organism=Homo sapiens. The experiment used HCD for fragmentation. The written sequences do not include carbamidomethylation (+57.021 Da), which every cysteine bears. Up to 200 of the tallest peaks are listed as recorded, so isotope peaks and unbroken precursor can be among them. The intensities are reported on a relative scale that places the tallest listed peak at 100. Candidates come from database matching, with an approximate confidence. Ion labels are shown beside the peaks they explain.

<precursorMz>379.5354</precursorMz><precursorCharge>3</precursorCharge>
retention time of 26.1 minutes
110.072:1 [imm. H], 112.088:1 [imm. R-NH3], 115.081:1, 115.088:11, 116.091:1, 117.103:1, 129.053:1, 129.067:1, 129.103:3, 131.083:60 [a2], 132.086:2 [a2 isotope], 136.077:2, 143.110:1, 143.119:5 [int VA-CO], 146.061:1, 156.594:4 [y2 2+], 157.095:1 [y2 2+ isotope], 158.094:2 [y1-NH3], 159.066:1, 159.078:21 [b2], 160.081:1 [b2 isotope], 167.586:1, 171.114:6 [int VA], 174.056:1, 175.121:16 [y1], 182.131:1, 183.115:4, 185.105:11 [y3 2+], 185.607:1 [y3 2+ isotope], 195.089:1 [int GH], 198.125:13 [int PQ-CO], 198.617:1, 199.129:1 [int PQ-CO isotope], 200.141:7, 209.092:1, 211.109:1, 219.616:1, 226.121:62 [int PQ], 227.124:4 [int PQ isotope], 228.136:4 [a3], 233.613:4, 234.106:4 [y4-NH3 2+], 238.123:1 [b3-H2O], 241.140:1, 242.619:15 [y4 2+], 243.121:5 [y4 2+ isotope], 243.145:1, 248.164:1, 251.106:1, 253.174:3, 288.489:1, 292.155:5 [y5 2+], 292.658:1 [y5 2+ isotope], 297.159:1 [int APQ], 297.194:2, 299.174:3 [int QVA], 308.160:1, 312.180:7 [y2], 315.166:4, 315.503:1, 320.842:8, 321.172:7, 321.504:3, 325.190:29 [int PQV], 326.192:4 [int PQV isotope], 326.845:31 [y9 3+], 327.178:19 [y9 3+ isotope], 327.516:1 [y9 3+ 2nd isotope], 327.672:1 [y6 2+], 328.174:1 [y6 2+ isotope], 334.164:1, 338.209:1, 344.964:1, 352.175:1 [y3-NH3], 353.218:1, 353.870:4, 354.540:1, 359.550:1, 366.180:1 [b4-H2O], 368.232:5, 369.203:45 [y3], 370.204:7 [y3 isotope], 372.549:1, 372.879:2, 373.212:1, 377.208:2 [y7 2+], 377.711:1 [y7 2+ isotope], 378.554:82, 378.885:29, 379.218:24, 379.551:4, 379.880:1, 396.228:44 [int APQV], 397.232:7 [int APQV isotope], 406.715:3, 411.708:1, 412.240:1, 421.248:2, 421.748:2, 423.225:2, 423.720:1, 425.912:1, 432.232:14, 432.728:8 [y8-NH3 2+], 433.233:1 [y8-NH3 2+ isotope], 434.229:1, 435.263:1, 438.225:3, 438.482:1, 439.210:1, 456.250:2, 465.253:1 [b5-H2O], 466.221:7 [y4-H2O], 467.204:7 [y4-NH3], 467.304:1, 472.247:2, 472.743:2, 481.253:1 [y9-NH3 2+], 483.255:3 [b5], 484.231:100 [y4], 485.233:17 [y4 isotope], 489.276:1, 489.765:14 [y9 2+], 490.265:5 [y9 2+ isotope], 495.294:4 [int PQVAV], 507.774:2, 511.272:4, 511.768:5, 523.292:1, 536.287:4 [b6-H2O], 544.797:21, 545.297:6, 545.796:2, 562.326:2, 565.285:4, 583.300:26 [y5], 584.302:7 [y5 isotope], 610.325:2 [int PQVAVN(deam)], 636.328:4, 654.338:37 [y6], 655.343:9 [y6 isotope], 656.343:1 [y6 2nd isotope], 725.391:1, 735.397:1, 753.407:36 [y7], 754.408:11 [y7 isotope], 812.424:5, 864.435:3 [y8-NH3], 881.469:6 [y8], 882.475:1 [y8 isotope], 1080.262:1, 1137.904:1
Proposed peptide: SAPQVAVN(deam)GHR
P(correct): 0.99
Next best: -
Modified residues: deamidation on N8; Error: +9.6 ppm; Share of listed intensity explained: 69%; Protein: Epidermal growth factor receptor kinase substrate 8-like protein 1 (EPS8L1, Q8TE68); Species: Homo sapiens